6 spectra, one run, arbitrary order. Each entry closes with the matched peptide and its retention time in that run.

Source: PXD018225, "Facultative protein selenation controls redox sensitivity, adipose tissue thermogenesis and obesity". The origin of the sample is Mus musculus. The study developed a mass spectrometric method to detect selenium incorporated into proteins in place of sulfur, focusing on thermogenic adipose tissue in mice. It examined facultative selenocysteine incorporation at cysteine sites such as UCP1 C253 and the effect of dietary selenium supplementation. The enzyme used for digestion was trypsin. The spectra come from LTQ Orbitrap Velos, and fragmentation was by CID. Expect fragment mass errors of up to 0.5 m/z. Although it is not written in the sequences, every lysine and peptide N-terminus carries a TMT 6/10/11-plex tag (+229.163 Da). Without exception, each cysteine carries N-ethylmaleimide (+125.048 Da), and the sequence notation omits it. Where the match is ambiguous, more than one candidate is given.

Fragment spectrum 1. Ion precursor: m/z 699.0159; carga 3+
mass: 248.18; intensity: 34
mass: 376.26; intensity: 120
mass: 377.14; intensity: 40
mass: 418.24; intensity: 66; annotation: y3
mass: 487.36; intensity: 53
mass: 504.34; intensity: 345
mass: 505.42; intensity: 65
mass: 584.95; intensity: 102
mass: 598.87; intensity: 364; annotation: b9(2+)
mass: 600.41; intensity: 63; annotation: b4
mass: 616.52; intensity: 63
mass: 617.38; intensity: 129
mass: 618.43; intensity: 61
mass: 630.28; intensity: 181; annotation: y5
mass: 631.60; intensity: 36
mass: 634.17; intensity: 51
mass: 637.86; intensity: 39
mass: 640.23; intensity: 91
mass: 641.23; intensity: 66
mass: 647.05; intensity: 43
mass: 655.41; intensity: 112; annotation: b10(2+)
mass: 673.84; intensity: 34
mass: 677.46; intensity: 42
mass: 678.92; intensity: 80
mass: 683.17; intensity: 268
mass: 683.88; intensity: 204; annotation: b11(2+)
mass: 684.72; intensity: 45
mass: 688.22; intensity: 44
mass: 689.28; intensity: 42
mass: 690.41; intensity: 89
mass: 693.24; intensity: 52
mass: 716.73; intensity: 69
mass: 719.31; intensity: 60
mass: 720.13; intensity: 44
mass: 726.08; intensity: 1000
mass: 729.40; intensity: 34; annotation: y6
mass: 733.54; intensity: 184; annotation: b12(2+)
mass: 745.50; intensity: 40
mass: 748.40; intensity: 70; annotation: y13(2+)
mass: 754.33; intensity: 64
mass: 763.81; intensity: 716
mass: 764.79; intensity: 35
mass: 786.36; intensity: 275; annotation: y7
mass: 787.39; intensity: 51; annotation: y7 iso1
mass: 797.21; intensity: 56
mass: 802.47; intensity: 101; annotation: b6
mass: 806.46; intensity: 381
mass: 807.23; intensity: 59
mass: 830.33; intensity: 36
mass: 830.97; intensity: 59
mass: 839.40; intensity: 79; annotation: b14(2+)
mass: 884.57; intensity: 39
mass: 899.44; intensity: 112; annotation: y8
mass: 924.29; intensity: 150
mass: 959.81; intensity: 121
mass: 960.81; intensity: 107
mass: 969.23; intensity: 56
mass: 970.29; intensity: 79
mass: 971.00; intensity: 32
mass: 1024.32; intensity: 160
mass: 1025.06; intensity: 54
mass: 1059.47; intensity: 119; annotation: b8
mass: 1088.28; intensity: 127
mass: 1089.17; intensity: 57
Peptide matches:
#1 VGVDSDQEHLGVPDNER (prob. 0.99)
RT: 20.0 min

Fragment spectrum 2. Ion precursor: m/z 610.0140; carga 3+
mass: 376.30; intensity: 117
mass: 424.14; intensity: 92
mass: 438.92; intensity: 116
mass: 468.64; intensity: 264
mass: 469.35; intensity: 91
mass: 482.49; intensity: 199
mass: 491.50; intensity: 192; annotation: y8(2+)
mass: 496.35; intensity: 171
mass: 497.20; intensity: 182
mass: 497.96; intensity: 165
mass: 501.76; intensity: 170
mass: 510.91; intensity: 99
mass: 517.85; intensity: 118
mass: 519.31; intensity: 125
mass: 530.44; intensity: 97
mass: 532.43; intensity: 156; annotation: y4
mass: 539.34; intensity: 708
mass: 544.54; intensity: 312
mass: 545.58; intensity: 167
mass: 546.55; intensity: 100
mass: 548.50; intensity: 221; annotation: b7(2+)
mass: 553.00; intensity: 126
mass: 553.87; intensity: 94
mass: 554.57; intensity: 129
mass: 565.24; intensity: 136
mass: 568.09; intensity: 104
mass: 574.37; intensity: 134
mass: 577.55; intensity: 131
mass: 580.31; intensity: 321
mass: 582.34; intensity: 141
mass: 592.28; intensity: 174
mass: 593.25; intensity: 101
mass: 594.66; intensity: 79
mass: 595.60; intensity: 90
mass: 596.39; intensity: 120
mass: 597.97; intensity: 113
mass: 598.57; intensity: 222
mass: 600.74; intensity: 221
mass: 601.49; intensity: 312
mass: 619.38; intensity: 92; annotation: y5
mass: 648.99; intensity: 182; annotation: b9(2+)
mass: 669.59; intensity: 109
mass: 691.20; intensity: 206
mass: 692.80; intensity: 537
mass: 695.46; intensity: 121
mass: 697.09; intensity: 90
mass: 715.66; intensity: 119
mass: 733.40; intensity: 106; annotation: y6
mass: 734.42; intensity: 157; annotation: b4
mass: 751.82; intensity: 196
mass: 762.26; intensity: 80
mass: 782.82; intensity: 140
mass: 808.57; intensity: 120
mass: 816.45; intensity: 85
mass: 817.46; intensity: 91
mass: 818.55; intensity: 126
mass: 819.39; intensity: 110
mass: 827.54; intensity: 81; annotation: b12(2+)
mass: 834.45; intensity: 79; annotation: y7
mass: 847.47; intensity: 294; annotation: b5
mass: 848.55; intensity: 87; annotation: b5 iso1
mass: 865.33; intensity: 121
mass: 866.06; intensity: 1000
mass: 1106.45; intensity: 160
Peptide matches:
#1 LYDLLFTNSPFLR (prob. 0.99)
RT: 143.2 min

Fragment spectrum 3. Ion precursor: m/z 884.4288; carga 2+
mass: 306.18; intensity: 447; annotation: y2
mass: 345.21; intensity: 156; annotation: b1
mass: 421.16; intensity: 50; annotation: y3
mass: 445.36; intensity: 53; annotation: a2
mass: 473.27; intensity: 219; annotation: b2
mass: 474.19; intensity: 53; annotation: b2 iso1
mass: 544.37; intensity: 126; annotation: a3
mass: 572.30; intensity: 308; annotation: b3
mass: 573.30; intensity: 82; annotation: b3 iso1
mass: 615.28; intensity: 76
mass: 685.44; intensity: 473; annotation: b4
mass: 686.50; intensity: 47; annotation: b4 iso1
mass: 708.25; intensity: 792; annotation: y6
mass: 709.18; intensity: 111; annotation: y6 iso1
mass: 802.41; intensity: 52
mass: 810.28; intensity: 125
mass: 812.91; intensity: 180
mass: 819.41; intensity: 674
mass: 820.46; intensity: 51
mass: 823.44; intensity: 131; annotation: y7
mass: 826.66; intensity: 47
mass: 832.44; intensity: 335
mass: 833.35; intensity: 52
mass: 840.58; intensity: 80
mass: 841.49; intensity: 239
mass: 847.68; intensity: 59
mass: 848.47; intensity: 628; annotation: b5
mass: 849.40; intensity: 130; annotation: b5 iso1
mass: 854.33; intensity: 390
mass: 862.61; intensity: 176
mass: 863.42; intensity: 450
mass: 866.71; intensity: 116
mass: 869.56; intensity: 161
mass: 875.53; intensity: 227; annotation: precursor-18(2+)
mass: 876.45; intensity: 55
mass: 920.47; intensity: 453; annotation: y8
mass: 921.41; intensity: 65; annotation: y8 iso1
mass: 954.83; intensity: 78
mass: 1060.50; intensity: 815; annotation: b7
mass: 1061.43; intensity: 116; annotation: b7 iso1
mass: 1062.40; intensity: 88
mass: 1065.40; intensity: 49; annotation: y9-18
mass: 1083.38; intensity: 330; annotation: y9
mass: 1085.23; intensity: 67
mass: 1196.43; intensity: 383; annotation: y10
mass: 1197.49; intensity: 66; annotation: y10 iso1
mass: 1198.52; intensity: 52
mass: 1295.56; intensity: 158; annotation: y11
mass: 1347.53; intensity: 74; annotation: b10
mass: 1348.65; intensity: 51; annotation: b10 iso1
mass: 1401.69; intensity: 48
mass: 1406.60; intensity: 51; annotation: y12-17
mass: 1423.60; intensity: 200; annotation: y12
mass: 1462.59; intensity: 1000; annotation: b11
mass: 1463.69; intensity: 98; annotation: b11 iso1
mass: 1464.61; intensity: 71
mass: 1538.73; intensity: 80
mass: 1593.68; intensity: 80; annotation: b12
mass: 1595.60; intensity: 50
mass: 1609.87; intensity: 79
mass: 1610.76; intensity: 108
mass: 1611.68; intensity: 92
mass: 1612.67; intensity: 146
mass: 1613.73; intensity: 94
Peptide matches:
#1 DQVIYPDSAEDMR (prob. 0.99)
RT: 24.8 min

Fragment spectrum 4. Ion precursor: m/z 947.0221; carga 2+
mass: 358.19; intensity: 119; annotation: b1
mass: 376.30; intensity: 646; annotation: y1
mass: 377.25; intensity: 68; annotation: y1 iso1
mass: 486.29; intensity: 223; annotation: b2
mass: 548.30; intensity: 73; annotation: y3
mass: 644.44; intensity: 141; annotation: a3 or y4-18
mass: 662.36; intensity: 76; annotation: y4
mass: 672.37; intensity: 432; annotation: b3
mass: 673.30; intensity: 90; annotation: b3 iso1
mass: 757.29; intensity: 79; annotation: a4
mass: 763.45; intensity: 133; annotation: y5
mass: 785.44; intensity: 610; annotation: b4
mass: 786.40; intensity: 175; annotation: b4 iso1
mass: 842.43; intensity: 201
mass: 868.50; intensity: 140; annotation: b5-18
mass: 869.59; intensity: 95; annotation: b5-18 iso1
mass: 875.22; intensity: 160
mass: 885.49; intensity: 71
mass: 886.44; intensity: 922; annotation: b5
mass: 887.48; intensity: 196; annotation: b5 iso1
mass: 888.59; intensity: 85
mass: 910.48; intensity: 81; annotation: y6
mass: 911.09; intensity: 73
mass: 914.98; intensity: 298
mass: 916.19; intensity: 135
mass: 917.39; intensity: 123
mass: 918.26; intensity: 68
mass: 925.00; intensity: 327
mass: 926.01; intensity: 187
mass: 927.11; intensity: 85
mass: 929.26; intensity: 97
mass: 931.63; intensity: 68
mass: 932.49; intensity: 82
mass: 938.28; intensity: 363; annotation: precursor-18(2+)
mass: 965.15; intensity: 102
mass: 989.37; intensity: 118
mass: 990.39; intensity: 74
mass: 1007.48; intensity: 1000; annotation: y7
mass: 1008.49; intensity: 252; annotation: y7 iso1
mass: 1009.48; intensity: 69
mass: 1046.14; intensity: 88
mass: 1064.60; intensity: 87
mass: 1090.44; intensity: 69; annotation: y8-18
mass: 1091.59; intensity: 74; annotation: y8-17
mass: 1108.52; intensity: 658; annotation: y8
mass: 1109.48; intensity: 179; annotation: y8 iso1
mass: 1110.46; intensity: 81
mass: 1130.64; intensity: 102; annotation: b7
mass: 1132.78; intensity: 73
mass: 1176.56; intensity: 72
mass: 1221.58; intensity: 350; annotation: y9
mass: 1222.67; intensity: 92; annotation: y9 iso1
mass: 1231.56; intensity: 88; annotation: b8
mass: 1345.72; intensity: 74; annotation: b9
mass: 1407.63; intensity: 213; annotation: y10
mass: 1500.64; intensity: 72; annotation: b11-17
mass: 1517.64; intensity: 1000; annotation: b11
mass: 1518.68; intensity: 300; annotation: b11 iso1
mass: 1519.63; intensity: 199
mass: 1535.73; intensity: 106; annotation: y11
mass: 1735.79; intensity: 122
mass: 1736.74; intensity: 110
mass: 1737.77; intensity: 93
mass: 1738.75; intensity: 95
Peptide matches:
#1 QQWITPFTNGDK (prob. 0.99)
RT: 56.6 min

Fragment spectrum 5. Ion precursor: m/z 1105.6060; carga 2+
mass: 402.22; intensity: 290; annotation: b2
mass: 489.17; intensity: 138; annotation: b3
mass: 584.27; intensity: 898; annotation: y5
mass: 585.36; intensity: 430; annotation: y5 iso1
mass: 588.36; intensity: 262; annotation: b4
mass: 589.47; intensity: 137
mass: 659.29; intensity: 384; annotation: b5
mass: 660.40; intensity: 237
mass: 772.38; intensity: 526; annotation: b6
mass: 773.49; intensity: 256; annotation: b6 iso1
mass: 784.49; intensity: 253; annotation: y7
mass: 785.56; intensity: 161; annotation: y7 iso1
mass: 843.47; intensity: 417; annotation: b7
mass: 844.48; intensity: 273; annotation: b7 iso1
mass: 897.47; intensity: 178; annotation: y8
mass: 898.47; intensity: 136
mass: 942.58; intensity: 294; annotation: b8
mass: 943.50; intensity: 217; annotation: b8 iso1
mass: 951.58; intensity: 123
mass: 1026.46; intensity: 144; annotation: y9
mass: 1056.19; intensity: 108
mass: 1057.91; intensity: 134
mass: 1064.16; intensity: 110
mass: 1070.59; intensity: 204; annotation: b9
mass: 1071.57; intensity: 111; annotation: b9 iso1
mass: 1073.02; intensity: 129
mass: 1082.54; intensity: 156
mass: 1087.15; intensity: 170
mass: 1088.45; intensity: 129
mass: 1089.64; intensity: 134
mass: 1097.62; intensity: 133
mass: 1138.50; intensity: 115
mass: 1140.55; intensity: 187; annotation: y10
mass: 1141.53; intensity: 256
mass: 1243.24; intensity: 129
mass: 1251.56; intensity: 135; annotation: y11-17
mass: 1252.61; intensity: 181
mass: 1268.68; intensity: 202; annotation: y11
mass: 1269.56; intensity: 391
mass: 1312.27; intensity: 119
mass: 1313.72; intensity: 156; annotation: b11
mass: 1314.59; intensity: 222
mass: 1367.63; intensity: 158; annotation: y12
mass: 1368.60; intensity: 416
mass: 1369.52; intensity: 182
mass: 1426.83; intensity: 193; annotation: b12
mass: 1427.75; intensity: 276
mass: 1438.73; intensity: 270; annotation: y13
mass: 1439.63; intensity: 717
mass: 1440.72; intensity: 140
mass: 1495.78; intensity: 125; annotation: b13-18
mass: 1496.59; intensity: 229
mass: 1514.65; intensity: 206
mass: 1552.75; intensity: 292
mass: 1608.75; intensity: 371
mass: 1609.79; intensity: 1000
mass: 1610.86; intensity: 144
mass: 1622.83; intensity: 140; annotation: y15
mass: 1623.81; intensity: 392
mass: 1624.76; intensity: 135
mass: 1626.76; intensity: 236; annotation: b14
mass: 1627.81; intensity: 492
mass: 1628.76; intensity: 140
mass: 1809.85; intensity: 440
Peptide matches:
#1 GDSVALAVQNELSIPQSPR (prob. 0.99)
RT: 69.8 min

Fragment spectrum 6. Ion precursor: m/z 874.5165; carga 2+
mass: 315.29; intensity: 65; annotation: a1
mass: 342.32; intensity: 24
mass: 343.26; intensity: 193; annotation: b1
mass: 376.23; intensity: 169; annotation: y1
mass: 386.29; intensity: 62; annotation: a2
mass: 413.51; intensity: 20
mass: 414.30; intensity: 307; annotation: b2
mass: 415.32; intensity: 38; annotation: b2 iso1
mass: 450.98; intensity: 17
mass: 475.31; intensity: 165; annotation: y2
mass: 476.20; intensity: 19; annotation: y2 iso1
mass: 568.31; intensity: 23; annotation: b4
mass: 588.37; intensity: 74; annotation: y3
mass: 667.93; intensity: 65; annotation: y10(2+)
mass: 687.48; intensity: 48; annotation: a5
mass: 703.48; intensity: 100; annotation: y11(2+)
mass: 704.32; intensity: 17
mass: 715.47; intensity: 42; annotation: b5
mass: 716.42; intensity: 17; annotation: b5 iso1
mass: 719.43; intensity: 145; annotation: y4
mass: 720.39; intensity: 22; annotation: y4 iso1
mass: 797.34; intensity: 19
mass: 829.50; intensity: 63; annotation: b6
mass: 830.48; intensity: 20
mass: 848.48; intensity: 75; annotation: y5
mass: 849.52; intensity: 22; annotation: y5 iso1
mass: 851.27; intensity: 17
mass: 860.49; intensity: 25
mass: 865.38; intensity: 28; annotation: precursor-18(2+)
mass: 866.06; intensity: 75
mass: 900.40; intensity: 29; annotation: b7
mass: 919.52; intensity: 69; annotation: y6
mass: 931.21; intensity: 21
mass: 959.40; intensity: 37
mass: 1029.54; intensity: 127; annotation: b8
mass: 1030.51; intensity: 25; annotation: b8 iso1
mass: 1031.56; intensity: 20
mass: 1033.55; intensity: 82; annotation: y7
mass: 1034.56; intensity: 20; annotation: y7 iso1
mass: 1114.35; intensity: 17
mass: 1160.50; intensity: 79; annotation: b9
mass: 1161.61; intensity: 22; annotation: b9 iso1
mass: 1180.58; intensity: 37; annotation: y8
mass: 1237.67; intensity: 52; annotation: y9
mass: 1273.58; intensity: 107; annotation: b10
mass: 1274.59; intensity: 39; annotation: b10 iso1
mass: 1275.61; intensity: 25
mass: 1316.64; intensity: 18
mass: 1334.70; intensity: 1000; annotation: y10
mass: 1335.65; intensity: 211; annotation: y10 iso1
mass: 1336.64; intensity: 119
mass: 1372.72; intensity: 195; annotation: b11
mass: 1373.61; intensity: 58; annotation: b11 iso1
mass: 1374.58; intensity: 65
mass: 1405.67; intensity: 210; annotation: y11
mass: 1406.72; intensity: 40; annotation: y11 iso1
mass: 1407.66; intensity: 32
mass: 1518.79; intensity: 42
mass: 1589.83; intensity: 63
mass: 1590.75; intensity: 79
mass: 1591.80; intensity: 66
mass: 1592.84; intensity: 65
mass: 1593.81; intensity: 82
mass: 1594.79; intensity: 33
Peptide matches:
#1 LAPGFNAEMIVK (prob. 0.99)
RT: 74.0 min